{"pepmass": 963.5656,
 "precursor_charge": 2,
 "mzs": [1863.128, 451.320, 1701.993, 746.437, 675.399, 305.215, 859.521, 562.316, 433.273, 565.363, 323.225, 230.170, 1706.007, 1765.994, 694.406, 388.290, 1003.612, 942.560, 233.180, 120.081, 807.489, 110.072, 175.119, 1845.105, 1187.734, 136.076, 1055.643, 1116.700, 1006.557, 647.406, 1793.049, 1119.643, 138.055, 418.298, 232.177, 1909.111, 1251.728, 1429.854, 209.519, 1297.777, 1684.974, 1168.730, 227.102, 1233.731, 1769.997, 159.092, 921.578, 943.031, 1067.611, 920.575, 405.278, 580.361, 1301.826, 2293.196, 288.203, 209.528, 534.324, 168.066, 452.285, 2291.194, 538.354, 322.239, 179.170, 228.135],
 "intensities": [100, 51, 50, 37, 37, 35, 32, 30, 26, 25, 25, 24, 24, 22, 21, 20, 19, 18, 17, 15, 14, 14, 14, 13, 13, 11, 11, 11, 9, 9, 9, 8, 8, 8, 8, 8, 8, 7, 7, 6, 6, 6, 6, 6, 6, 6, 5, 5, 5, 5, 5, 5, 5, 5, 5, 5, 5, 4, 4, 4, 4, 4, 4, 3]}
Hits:
1. [+304.2071]-QEIALM[+15.9949]LLENK[+304.2071], near certain
Elemental formula: C73[13C]14H150N16[15N]4O25S
Theoretical neutral mass: 1925.1153 Da
Bond coverage: 10 of 10
Protein match: 26S proteasome non-ATPase regulatory subunit 10 (PSMD10, A0A9F5IVQ7)
Position in protein: 124-134
Annotation:
| m/z | ion |
|---|---|
| 451.320 | y(1) |
| 746.437 | b(4) |
| 675.399 | b(3) |
| 305.215 | tag ion |
| 859.521 | b(5) |
| 562.316 | b(2) |
| 433.273 | b(1) |
| 565.363 | y(2) |
| 694.406 | y(3) |
| 1003.612 | y(6)-CH4SO |
| 942.560 | b(6)-CH4SO |
| 807.489 | y(4) |
| 1187.734 | y(8)-CH4SO |
| 1055.643 | b(7)-CH4SO |
| 1116.700 | y(7)-CH4SO |
| 1006.557 | b(6) |
| 647.406 | a(3) |
| 1119.643 | b(7) |
| 1251.728 | y(8) |
| 1429.854 | y(10)-CH4SO |
| 1297.777 | b(9)-CH4SO |
| 1168.730 | b(8)-CH4SO |
| 1233.731 | y(8)-H2O |
| 921.578 | y(5) isotope |
| 1067.611 | y(6) |
| 920.575 | y(5) |
| 405.278 | a(1) |
| 534.324 | a(2) |

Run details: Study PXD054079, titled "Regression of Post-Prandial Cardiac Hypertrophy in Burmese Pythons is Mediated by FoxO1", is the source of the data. Taxon: Python bivittatus. Experimental condition: material: heart ventricle tissue; mixed: pooled feeding timepoints (TMT multiplex). Protein cleavage by trypsin. The data come from Q Exactive HF-X. Peaks come from MaxQuant's processed lists, in which most multiply charged fragments are given as 1+.